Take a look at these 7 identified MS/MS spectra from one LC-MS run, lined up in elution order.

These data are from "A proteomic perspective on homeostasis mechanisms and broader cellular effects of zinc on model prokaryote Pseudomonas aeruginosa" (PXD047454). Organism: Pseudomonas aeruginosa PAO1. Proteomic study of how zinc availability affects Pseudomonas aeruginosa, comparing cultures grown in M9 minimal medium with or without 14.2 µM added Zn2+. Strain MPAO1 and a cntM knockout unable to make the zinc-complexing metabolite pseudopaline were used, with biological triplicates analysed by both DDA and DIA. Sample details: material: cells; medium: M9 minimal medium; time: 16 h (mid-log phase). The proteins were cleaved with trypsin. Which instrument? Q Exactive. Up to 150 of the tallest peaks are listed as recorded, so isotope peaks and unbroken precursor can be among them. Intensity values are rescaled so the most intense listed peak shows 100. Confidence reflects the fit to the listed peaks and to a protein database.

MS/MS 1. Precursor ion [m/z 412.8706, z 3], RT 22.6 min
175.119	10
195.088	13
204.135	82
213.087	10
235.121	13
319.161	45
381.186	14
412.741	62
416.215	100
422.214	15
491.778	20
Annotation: 204.135 y2 +GK | 319.161 y3 +D | 416.215 y4 +P | 195.088 int. HG | 213.087 int. PD | 235.121 int. PH | 422.214 int. HGLN
Sequence: NPHGLNTSPDGK
Estimated probability: 90%
Other possibilities: -
Share of listed intensity explained: 73%
Source protein: Nitrous-oxide reductase (nosZ, Q9HYL2)
Location: 322-333
Measured neutral mass: 1235.590 Da

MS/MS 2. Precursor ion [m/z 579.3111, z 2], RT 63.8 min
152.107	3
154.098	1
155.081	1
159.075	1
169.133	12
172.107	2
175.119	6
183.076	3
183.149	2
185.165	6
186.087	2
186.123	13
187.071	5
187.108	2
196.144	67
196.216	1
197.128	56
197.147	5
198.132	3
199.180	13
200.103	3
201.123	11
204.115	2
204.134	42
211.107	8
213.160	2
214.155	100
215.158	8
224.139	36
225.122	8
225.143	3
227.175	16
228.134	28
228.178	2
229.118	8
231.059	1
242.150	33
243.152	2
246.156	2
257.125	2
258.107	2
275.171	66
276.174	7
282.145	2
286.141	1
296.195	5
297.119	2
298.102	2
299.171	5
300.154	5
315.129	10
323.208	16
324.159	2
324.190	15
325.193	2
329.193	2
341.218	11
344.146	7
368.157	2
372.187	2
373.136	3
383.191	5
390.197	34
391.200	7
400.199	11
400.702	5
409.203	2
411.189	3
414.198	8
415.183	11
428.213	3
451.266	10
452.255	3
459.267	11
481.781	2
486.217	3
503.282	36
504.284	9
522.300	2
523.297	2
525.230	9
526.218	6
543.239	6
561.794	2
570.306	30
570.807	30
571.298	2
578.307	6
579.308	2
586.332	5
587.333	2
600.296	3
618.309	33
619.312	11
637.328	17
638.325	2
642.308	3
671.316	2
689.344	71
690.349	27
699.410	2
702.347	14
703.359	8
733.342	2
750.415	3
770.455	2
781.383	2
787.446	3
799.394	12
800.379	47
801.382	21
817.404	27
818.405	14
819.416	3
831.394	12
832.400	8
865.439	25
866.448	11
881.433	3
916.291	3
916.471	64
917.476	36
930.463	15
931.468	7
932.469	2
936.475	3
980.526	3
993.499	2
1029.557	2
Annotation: 204.134 y2 +GK | 275.171 y3 +A | 390.197 y4 +D | 503.282 y5 +L | 618.309 y6 +D | 689.344 y7 +A | 817.404 y8 +Q | 409.203 y8^2+ | 916.471 y9 +V | 1029.557 y10 +I | 242.150 b2 +QI | 341.218 b3 +V | 186.123 y2-H2O | 187.108 y2-NH3 | 372.187 y4-H2O | 600.296 y6-H2O | 799.394 y8-H2O | 800.379 y8-NH3 | 400.199 y8-H2O^2+ | 224.139 b2-H2O | 225.122 b2-NH3 | 323.208 b3-H2O | 324.190 b3-NH3 | 451.266 b4-H2O | 522.300 b5-H2O | 637.328 b6-H2O | 750.415 b7-H2O | 865.439 b8-H2O | 936.475 b9-H2O | 993.499 b10-H2O | 214.155 a2 | 570.306 parent-H2O^2+ | 579.308 parent^2+ | 159.075 int. AD-CO | 172.107 int. QA-CO | 185.165 int. IV-CO | 187.071 int. AD | 200.103 int. QA | 201.123 int. DL-CO | 213.160 int. IV | 228.134 int. VQ | 229.118 int. DL | 299.171 int. VQA | 300.154 int. ADL | 315.129 int. QAD | 344.146 int. DLD | 414.198 int. VQAD | 415.183 int. ADLD | 428.213 int. QADL | 215.158 a2 iso1 | 225.143 b2-H2O iso1 | 243.152 b2 iso1 | 276.174 y3 iso1 | 325.193 b3-NH3 iso1 | 391.200 y4 iso1 | 400.702 y8-H2O^2+ iso1 | 504.284 y5 iso1 | 570.807 parent-H2O^2+ iso1 | 619.312 y6 iso1 | 690.349 y7 iso1 | 801.382 y8-NH3 iso1 | 818.405 y8 iso1 | 866.448 b8-H2O iso1 | 917.476 y9 iso1
Sequence: QIVQADLDAGK
Estimated probability: 99%
Other possibilities: -
Share of listed intensity explained: 73%
Source protein: Glutamine--tRNA ligase (glnS, Q9I2U8)
Location: 15-25
Measured neutral mass: 1156.608 Da

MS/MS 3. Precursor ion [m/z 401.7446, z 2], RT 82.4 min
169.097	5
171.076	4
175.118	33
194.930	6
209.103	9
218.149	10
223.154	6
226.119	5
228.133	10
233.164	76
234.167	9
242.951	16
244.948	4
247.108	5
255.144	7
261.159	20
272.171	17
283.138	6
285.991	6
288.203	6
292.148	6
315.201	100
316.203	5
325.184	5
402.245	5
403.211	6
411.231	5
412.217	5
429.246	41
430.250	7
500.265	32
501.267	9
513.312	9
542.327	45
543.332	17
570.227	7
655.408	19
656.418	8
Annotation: 218.149 y2 +AK | 315.201 y3 +P | 429.246 y4 +N | 542.327 y5 +I | 655.408 y6 +L | 261.159 b2 +FL | 411.231 y4-H2O | 412.217 y4-NH3 | 233.164 a2 | 169.097 int. PA | 228.133 int. IN | 283.138 int. NPA | 325.184 int. INP | 234.167 a2 iso1 | 316.203 y3 iso1 | 430.250 y4 iso1 | 543.332 y5 iso1
Sequence: FLINPAK
Estimated probability: 99%
Other possibilities: -
Share of listed intensity explained: 65%
Source protein: SSD domain-containing protein (PA3079, Q9HZC9)
Location: 776-782
Measured neutral mass: 801.475 Da

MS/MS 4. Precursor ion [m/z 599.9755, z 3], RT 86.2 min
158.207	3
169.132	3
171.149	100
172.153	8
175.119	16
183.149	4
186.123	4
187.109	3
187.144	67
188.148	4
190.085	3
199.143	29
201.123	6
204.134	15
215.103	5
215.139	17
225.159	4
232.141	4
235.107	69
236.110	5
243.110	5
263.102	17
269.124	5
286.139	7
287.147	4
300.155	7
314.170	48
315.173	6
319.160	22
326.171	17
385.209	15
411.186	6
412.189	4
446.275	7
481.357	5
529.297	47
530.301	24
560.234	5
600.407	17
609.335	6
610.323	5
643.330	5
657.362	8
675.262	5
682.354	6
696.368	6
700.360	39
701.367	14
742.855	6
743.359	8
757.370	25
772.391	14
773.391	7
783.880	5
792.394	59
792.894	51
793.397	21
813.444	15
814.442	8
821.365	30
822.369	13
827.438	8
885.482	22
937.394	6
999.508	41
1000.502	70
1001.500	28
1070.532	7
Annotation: 175.119 y1 +R | 446.275 y4 +VTA | 609.335 y5 +Y | 696.368 y6 +S | 1070.532 y9 +PNY | 742.855 y12^2+ +ERE | 792.394 y13^2+ +V | 215.139 b2 +TL | 783.880 y13-NH3^2+ | 187.144 a2 | 188.148 a2 iso1 | 743.359 y12^2+ iso1 | 792.894 y13^2+ iso1 | 793.397 y13^2+ iso2
Sequence: TLVEREPNYSYVTAR
Estimated probability: 99%
Other possibilities: -
Share of listed intensity explained: 24%
Source protein: Ribonucleoside-diphosphate reductase (nrdA, Q9I4I1)
Location: 211-225
Measured neutral mass: 1796.905 Da
Probable second peptide in the scan: VVDIDQSPIGR, 2+, precursor 599.82. Ions: 199.143 b2 | 232.141 y2 | 314.170 b3 | 757.370 b7 | 772.391 y7 | 885.482 y8 | 1000.502 y9

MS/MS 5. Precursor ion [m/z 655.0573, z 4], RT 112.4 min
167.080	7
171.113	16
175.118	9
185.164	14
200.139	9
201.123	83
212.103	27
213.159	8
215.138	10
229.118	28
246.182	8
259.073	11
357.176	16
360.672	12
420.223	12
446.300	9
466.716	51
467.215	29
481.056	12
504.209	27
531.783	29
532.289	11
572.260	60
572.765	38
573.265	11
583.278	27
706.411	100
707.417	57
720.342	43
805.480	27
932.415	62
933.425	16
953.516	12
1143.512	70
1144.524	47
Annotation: 175.118 y1 +R | 420.223 y4 +SSA | 583.278 y5 +Y | 720.342 y6 +H | 360.672 y6^2+ | 932.415 y8 +PD | 466.716 y8^2+ | 1143.512 y10 +PN | 572.260 y10^2+ | 171.113 b2 +LG | 212.103 int. PN | 215.138 int. LT | 467.215 y8^2+ iso1 | 572.765 y10^2+ iso1 | 573.265 y10^2+ iso2 | 933.425 y8 iso1 | 1144.524 y10 iso1
Sequence: LGLTNSHFM[+15.9949]DATGLPNPDHYSSAR
Estimated probability: 90%
Other possibilities: -
Share of listed intensity explained: 54%
Source protein: serine-type D-Ala-D-Ala carboxypeptidase (dacC, G3XD74)
Location: 154-177
Measured neutral mass: 2616.200 Da
Probable second peptide in the scan: DIQM[+15.9949]VPYSIVK, 2+, precursor 654.85. Ions: 229.118 b2 | 246.182 y2 | 357.176 b3 | 504.209 b4 | 706.411 y6 | 805.480 y7

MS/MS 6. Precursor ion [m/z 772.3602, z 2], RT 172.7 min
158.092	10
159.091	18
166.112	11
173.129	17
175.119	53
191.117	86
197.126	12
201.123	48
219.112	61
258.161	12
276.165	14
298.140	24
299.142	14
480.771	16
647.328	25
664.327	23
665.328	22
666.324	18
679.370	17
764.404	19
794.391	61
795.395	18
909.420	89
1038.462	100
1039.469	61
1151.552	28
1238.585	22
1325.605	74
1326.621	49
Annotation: 175.119 y1 +R | 276.165 y2 +T | 647.328 y5 +ANW | 794.391 y6 +F | 909.420 y7 +D | 1038.462 y8 +E | 1151.552 y9 +L | 1238.585 y10 +S | 1325.605 y11 +S | 219.112 b2 +AF | 158.092 y1-NH3 | 258.161 y2-H2O | 191.117 a2 | 173.129 int. SL-CO | 201.123 int. SL | 159.091 immonium W | 795.395 y6 iso1 | 1039.469 y8 iso1
Sequence: AFSSLEDFANWTR
Estimated probability: 99%
Other possibilities: -
Share of listed intensity explained: 78%
Source protein: Ribosomal RNA small subunit methyltransferase G (rsmG, Q9HT10)
Location: 148-160
Measured neutral mass: 1542.706 Da

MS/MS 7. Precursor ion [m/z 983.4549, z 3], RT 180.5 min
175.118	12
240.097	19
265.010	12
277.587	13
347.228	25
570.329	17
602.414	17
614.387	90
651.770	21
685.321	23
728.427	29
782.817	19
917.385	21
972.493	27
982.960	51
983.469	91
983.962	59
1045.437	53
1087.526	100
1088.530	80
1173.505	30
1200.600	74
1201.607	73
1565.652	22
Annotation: 347.228 y3 +SIK | 614.387 y6 +PGL | 728.427 y7 +N | 972.493 y9 +ED | 1087.526 y10 +D | 1200.600 y11 +L | 685.321 b6 | 1045.437 b9 +C[+57.0215]AE | 1173.505 b10 +Q | 651.770 b11^2+ +E | 782.817 b13^2+ +FD | 1088.530 y10 iso1 | 1201.607 y11 iso1
Sequence: LRDNADC[+57.0215]AEQEFDALLDEDNPGLSIK
Estimated probability: 90%
Other possibilities: -
Share of listed intensity explained: 66%
Source protein: Phosphoribosylformylglycinamidine synthase (purL, Q9HXN2)
Location: 998-1023
Measured neutral mass: 2947.343 Da